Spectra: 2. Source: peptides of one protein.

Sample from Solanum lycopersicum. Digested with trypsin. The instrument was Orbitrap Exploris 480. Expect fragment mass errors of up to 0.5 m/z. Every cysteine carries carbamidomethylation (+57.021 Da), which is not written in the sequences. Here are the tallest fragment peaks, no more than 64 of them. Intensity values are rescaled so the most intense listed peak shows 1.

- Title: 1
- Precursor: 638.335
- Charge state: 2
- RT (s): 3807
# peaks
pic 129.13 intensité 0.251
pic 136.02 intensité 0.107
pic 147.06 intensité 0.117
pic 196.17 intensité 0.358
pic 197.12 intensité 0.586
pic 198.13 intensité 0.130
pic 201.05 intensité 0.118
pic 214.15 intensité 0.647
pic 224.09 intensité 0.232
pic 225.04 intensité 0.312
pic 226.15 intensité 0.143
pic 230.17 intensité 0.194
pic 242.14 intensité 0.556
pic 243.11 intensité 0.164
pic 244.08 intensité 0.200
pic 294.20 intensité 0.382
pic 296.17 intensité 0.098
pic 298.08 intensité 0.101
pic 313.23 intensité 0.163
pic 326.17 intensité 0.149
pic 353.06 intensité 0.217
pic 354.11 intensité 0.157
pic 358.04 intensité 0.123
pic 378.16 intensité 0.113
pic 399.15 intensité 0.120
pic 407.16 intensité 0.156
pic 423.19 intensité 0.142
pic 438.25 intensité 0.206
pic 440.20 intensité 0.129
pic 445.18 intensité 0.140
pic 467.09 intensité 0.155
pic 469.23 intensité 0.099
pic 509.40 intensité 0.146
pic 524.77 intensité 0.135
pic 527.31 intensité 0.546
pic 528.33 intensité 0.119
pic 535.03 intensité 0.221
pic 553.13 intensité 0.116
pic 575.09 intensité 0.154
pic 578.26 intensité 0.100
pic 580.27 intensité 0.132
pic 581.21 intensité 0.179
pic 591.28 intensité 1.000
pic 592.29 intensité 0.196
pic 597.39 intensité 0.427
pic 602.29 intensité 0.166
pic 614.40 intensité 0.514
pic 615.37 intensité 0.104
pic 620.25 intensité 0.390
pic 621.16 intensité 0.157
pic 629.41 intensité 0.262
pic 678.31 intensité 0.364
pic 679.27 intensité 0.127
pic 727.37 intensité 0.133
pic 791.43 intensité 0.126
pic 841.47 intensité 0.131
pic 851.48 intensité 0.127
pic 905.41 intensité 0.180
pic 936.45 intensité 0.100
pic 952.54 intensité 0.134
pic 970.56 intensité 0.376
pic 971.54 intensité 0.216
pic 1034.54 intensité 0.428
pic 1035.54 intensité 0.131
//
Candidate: QIENLSPSIM[+15.9949]K [firm, 99%]
Assigned peaks: 147.06 -> y1; 294.20 -> y2; 407.16 -> y3; 591.28 -> y5; 296.17 -> y5(2+); 678.31 -> y6; 791.43 -> y7; 905.41 -> y8; 1034.54 -> y9; 242.14 -> b2; 129.13 -> y1-H2O; 224.09 -> b2-H2O; 225.04 -> b2-NH3; 580.27 -> b5-H2O; 581.21 -> b5-NH3; 851.48 -> b8-H2O; 214.15 -> a2; 841.47 -> a8; 629.41 -> prec-H2O(2+); 592.29 -> y5 M+1; 679.27 -> y6 M+1; 1035.54 -> y9 M+1

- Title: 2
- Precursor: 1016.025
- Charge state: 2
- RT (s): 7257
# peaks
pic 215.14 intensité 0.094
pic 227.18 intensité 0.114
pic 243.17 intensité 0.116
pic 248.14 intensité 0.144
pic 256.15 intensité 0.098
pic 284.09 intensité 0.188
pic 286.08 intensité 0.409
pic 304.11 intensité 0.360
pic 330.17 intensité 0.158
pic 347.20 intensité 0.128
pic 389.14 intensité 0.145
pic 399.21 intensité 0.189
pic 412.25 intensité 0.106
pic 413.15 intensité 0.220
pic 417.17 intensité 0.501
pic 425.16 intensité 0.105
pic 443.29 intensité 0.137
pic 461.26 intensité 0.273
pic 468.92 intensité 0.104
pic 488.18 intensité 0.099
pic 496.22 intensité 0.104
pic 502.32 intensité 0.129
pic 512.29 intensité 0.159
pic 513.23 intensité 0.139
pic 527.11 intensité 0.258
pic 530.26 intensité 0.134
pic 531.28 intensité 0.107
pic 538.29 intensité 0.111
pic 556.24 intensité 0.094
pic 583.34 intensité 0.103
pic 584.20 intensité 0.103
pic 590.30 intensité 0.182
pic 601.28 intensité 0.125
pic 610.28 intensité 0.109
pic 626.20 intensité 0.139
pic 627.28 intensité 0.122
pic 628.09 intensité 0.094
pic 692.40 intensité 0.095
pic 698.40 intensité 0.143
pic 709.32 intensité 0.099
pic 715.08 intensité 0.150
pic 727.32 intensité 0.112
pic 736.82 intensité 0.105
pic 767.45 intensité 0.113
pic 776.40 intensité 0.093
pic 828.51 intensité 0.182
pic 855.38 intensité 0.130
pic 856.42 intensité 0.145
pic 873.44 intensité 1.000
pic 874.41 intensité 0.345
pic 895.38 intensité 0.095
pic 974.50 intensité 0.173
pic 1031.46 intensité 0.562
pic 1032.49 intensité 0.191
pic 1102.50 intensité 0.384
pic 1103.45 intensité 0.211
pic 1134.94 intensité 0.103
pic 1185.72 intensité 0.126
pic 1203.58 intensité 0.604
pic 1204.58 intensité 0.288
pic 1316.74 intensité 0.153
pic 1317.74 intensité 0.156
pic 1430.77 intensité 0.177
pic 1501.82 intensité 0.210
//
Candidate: SSELLANLTAGTPWENVTK [firm, 99%]
Assigned peaks: 248.14 -> y2; 347.20 -> y3; 461.26 -> y4; 590.30 -> y5; 776.40 -> y6; 873.44 -> y7; 974.50 -> y8; 1031.46 -> y9; 1102.50 -> y10; 1203.58 -> y11; 1316.74 -> y12; 1430.77 -> y13; 1501.82 -> y14; 304.11 -> b3; 417.17 -> b4; 530.26 -> b5; 601.28 -> b6; 828.51 -> b8; 330.17 -> y3-NH3; 443.29 -> y4-H2O; 855.38 -> y7-H2O; 856.42 -> y7-NH3; 286.08 -> b3-H2O; 399.21 -> b4-H2O; 512.29 -> b5-H2O; 583.34 -> b6-H2O; 698.40 -> b7-NH3; 389.14 -> a4; 502.32 -> a5; 874.41 -> y7 M+1; 1032.49 -> y9 M+1; 1103.45 -> y10 M+1; 1204.58 -> y11 M+1; 1317.74 -> y12 M+1

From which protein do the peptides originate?
RNase H type-1 domain-containing protein (A0A3Q7E8V9).

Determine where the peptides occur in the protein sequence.
QIENLSPSIMK (591-601), SSELLANLTAGTPWENVTK (707-725).

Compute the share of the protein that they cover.
Covered residues: 30/768 (4%).